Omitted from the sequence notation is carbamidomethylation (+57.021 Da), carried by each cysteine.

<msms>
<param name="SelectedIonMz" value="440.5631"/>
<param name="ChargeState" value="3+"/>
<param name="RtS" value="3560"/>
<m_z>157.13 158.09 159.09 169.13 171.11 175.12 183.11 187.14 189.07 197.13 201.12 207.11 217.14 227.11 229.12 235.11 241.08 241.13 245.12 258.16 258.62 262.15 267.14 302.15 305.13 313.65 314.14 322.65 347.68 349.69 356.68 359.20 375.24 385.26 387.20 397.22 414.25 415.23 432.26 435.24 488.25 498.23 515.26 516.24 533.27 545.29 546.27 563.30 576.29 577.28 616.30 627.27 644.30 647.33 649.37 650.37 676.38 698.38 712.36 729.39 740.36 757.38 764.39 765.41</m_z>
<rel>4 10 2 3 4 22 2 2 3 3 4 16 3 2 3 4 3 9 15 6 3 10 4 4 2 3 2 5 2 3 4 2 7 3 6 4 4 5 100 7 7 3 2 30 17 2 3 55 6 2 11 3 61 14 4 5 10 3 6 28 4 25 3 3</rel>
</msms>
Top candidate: TREEQLMGLSR
Confidence: 99%
Alternatives: none close
Formula: C53H94N18O19S | Theoretical neutral mass: 1318.6663 Da | Mass error: +0.9 ppm | Matched intensity: 77% | Bonds covered: 9 of 10 | Protein: Uncharacterized protein (SPO0727, Q5LVH4) | Position in protein: 191-201 | Species: Ruegeria pomeroyi | Measured neutral mass: 1318.667 Da
Peaks accounted for: y1 175.12 | y2 262.15 | y3 375.24 | y4 432.26 | y5 563.30 | y6 676.38 | b2 258.16 | b3 387.20 | b4 516.24 | b4^2 258.62 | b5 644.30 | b5^2 322.65 | b6 757.38 | y1-NH3 158.09 | y2-NH3 245.12 | y4-H2O 414.25 | y4-NH3 415.23 | y5-H2O 545.29 | y5-NH3 546.27 | b2-NH3 241.13 | b4-H2O 498.23 | b5-NH3 627.27 | b5-H2O^2 313.65 | b5-NH3^2 314.14 | b6-NH3 740.36 | a3 359.20 | a4 488.25 | a5 616.30 | a6 729.39 | internal-GL 171.11 | internal-LS-H2O 183.11 | internal-MG 189.07 | internal-LS 201.12 | internal-LMG 302.15

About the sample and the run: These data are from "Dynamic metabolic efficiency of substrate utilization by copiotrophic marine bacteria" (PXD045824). The study's record names Alteromonas macleodii and Ruegeria pomeroyi DSS-3. Sample details: strain: DSS-3; material: cells; medium: glucose + acetate. Digestion enzyme: trypsin. Spectra were acquired on Orbitrap Fusion.